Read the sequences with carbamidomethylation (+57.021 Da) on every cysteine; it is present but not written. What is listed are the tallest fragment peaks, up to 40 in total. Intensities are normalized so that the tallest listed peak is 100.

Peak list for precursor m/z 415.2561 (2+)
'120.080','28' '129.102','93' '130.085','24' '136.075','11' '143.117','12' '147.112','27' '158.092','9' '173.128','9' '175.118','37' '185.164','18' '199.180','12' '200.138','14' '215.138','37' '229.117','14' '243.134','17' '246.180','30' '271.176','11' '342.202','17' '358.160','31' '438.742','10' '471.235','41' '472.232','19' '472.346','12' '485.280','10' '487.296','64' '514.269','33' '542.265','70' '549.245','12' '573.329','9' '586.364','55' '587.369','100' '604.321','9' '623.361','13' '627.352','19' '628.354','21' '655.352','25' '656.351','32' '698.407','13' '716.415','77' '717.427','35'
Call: IEDLIVK (almost certain)
Modifications: none
Precursor error: +2.4 ppm
Species: Caenorhabditis elegans
Precursor neutral mass: 828.498 Da
Identified fragments: 129.10 y1-H2O, 130.09 y1-NH3, 147.11 y1, 215.14 a2, 243.13 b2, 246.18 y2, 342.20 int(DLI), 358.16 b3, 472.35 y4, 587.37 y5, 698.41 y6-H2O, 716.42 y6

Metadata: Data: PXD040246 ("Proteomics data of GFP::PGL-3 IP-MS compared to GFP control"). Sample: Caenorhabditis elegans. Conditions of this sample: material: embryos; treatment: heat stress (26 °C); extract: GFP-Trap immunoprecipitation. Cleavage enzyme: trypsin. Acquisition details: instrument Orbitrap Exploris 480, fragmentation HCD.